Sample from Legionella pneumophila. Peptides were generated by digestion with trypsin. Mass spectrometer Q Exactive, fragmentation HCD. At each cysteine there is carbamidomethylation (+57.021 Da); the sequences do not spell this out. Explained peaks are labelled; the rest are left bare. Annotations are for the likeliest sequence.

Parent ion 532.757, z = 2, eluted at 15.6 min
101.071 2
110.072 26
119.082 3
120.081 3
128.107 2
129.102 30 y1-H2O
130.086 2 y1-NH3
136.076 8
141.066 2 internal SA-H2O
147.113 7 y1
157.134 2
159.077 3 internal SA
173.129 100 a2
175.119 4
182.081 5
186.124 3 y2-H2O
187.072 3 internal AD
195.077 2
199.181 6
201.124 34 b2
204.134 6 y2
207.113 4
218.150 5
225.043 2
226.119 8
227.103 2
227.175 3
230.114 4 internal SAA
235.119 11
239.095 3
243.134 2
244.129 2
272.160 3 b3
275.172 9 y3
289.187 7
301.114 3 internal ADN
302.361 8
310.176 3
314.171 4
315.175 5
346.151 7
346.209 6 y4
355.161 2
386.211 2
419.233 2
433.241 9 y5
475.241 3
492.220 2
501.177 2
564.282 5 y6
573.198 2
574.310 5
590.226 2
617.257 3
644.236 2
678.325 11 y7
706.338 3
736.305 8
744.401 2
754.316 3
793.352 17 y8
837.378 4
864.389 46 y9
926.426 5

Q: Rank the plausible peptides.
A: SLADNMSAAGK
Match confidence: 99%
Next best: none found

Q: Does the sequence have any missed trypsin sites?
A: Missed cleavages: none.

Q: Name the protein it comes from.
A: MCE family protein (I8Y58_001054, A0AAN5KQ56), residues 232 to 242; it is shared, with other genes numbering 4.